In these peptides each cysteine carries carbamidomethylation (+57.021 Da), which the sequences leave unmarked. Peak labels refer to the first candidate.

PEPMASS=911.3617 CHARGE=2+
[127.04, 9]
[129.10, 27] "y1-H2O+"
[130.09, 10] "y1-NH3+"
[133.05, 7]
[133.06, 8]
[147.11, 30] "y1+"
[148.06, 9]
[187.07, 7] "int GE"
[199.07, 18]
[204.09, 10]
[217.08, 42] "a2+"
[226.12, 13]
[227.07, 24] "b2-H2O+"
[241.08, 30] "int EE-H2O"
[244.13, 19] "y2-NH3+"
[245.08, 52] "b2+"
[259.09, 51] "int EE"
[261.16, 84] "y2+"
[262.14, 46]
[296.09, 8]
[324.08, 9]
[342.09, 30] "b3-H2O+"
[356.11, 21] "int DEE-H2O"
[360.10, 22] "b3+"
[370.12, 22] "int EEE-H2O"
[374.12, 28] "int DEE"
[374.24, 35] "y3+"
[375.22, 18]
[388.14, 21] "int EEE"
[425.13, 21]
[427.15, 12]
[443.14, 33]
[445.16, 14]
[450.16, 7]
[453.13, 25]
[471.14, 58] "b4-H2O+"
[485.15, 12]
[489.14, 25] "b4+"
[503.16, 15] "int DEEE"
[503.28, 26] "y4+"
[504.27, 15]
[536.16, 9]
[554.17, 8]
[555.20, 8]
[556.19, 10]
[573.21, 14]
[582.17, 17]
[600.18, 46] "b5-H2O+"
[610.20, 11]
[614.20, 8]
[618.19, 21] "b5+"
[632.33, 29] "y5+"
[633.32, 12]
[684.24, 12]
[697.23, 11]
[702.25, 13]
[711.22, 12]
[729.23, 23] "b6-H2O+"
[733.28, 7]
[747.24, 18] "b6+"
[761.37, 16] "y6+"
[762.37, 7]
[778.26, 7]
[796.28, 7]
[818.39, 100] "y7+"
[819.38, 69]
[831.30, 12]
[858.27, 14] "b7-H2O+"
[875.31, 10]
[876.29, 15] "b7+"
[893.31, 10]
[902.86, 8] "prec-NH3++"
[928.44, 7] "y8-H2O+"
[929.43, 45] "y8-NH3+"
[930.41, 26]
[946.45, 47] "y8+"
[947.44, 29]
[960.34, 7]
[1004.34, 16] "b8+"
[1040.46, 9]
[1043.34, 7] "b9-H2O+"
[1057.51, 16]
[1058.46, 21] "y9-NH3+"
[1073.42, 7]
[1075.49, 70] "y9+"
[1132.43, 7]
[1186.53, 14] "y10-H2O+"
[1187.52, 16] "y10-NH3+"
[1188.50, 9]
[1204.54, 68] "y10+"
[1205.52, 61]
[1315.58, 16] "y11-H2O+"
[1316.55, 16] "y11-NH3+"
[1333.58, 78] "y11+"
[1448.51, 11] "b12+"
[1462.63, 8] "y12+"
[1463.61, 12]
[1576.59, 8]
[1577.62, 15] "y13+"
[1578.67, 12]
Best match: EDDEEEEQGEEEINK - very high, 99%
Modifications: none | Molecular formula: C71H108N18O38 | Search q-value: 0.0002 | Stretches of unproven order: E1-D2

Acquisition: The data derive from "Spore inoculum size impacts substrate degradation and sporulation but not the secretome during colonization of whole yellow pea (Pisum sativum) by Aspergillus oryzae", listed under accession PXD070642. Organisms in this study: Lathyrus oleraceus and Aspergillus oryzae RIB40. The study asks how spore inoculum size affects solid-state fermentation of whole yellow pea by Aspergillus oryzae, grown for 7 days. Aqueous extracts of colonized peas from different inoculum sizes were compared by secretome proteomics, alongside enzyme assays, colonization, biomass loss and sporulation. Recorded for this sample: material: aqueous extract of colonized pea; time: 7 days; medium: whole yellow pea (solid-state fermentation). The peptides result from digestion with trypsin. Spectra were acquired on Orbitrap Exploris 480.